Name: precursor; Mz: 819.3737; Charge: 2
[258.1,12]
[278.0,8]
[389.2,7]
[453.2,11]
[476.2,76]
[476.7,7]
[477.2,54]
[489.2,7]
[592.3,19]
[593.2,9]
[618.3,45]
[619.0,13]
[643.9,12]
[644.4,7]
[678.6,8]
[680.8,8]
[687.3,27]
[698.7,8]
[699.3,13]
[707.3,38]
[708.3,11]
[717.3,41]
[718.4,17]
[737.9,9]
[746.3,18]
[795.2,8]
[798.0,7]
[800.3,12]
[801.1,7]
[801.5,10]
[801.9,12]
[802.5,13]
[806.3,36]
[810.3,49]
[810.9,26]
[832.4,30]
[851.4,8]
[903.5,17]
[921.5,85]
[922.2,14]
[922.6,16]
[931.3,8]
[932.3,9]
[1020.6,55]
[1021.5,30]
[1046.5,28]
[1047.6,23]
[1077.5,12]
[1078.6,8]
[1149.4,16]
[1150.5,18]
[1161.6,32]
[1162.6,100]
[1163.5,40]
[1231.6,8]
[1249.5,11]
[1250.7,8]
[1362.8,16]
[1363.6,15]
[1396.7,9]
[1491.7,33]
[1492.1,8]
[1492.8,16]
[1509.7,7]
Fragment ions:
y2 +MK	278.0
y5 +DAQ	592.3
y6 +D	707.3
y8 +TI	921.5
y9 +V	1020.6
y10 +E	1149.4
y11++ +H	643.9
y12++ +S	687.3
b4	489.2
b5 +E	618.3
b6 +V	717.3
b8 +TI	931.3
b9 +D	1046.5
b10 +D	1161.6
b13 +AQM	1491.7
y3-NH3	389.2
y12-H2O++	678.6
b6-H2O	699.3
b7-H2O	800.3
y8-H2O or a8	903.5
parent-H2O++	810.3
y5 isotope	593.2
y6 isotope	708.3
b6 isotope	718.4
b7-H2O isotope	801.1
y9 isotope	1021.5
b9 isotope	1047.6
Putative peptide: YTSHEVTIDDAQMK
Assignment confidence: firm
Mass error: -4.5 ppm
Cleavages seen: 10 of 13
Protein: EF-hand domain-containing protein (AB1Y20_013672, A0AB34IHZ3)
Position in protein: 197-210
Measured neutral mass: 1636.733 Da
Order not fixed by the main ion series: Y1-T2, T7-I8, A11-Q12

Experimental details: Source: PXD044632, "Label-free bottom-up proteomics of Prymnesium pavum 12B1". The sample under study is from Prymnesium parvum. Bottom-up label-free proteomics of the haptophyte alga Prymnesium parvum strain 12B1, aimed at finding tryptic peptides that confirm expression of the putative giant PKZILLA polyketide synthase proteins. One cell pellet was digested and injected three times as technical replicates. Recorded for this sample: strain: 12B1; material: lyophilized cell pellet; extract: tryptic peptides (urea/SDS lysate). Proteolytic enzyme: trypsin. Peptides were fragmented with CID and the spectra were recorded on Orbitrap Fusion. Low-resolution MS/MS; allow 0.5 m/z on fragment masses.